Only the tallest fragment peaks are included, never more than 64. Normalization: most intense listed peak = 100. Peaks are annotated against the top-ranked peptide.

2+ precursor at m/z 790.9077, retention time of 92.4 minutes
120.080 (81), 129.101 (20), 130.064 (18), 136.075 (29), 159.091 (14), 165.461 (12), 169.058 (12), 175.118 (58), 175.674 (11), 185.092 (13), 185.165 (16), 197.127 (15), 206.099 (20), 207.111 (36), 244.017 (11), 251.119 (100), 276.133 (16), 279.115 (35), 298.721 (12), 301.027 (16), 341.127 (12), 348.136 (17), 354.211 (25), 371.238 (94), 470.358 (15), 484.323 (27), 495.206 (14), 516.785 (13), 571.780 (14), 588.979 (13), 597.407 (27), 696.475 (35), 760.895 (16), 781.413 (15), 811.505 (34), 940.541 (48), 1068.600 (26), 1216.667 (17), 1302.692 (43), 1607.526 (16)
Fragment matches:
y1 +R 175.12
y3 +PV 371.24
y4 +L 484.32
y5 +L 597.41
y6 +V 696.48
y7 +D 811.51
y8 +E 940.54
y9 +Q 1068.60
y11 +SF 1302.69
b2 +MF 279.12
y3-17 354.21
b3-18 348.14
b4-18 495.21
a2 251.12
int. PV 197.13
int. FQ 276.13
F immonium 120.08
Call: MFSFQEDVLLPVR
Probability: 99%
PTMs: none
Monoisotopic mass: 1579.8069 Da
Error: -3.8 ppm
Bond coverage: 9 of 12
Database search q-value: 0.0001
Source protein: Cell division protein FtsZ (ftsZ, A0A0K2G883)
Position in protein: 1-13
Taxon: Nitrospira moscoviensis
Neutral mass: 1579.801 Da

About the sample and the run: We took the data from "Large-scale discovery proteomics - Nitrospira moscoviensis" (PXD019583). Sample from Nitrospira moscoviensis. Recorded for this sample: run type: fraction series; strain: M-1; genome: NZ_CP011801.1; material: cells; medium: NOB mineral salts medium with nitrite; setting: membrane bioreactor, steady state; extract: soluble protein fraction, high pH reversed-phase fractionated; fraction: high pH fraction 7. Protein digestion was performed with trypsin. Instrument: Q Exactive.